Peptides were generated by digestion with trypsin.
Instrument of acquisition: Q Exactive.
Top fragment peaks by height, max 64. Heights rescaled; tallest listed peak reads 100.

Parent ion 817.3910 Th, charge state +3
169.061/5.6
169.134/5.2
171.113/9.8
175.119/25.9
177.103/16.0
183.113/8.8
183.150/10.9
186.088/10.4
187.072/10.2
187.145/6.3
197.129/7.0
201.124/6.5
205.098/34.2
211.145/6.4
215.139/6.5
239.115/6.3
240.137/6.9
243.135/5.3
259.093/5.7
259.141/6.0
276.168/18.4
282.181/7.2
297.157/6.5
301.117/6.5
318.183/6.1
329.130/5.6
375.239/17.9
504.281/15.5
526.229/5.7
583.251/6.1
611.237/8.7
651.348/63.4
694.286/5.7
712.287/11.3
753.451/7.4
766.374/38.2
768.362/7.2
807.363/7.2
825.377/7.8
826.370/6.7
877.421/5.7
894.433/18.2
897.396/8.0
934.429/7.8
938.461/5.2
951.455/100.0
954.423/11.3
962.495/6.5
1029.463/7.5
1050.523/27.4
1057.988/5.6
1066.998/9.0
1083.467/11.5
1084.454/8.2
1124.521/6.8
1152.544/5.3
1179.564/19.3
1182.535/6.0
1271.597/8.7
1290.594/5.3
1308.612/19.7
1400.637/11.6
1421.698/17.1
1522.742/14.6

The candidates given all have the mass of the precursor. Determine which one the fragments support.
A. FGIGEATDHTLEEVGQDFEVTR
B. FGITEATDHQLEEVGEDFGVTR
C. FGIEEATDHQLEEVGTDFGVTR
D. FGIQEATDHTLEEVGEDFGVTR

Candidate A.

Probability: 99%
Interpreted peaks:
mz,ion
169.06,int GE-H2O
171.11,int GI
175.12,y(1)
177.10,a(2)
183.11,int VT-H2O
186.09,int GQ
187.07,int GE
187.15,int TL-CO
197.13,int TL-H2O
201.12,int VT
205.10,b(2)
215.14,int TL
239.12,int HT
243.14,int LE
259.09,int EE
259.14,y(2)-NH3
276.17,y(2)
301.12,int GQD
318.18,b(3)
375.24,y(3)
504.28,y(4)
651.35,y(5)
766.37,y(6)
768.36,y(21)+++
894.43,y(7)
934.43,y(8)-NH3
951.46,y(8)
1029.46,b(10)
1050.52,y(9)
1057.99,y(19)-H2O++
1067.00,y(19)++
1179.56,y(10)
1271.60,b(12)
1290.59,y(11)-H2O
1308.61,y(11)
1400.64,b(13)
1421.70,y(12)
1522.74,y(13)